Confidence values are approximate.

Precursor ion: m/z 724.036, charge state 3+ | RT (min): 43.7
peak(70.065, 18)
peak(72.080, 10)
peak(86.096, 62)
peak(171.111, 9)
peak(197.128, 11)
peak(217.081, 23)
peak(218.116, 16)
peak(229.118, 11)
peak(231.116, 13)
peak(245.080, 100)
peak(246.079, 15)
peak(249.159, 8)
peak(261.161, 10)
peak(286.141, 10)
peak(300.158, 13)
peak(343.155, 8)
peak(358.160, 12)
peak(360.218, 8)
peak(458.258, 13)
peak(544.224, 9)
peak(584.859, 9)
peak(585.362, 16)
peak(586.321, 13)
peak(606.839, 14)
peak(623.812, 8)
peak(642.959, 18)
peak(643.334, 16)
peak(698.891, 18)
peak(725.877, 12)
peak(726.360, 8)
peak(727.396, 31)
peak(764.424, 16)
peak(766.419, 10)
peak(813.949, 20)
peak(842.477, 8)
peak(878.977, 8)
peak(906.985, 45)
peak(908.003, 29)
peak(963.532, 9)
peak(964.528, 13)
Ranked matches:
* DEIGEVMLAIQEGAKPEAAAK (90%)
Matched intensity: 63% | Protein match: Choline / betaine / carnitine ABC transporter-substrate binding protein BetX (betX, Q88M34)
Fragment assignments:
360.218,y4
586.321,y6
842.477,y9
606.839,y12^2+
698.891,y14^2+
764.424,y15^2+
813.949,y16^2+
906.985,y18^2+
963.532,y19^2+
245.080,b2
358.160,b3
544.224,b5
217.081,a2
171.111,int IG
229.118,int EV
231.116,int VM
286.141,int GEV
300.158,int EIG
70.065,immonium P
72.080,immonium V
86.096,immonium L/I

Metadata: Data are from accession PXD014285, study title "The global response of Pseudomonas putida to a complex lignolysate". Derived from Pseudomonas putida KT2440. Cell pellet proteins extracted, quantified by BioRad DC assay, reduced, alkylated, trypsin digested; 20 ug peptides analysed on Agilent 1290 UHPLC coupled to 6550 iFunnel Q-TOF. The sample: strain: KT2440; material: cell pellet; time: 10 hours. The proteins underwent trypsin digestion. The instrument used was 6550 iFunnel Q-TOF LC/MS.